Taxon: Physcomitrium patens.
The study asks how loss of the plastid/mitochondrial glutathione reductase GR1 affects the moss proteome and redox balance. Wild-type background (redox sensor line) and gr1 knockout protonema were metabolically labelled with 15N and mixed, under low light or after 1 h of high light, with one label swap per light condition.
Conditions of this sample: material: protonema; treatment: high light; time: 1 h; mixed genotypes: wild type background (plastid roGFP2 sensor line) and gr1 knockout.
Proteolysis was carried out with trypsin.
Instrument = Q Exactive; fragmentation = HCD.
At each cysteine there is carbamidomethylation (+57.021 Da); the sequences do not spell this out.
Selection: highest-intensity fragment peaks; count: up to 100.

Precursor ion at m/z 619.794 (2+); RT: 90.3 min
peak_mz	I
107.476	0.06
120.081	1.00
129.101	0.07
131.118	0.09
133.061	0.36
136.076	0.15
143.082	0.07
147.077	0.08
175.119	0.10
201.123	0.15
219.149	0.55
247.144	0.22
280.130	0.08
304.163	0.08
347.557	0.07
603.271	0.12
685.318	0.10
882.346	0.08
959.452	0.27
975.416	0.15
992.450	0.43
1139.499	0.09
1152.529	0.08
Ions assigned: y1 = 133.06; y2 = 280.13; y8 = 992.45; y9 = 1139.50; b2 = 247.14; b8 = 959.45; y8-NH3 = 975.42; a2 = 219.15; Imm-F = 120.08
Sequence: VFTDRPNEFN, probability 80%
Precursor neutral mass: 1237.573 Da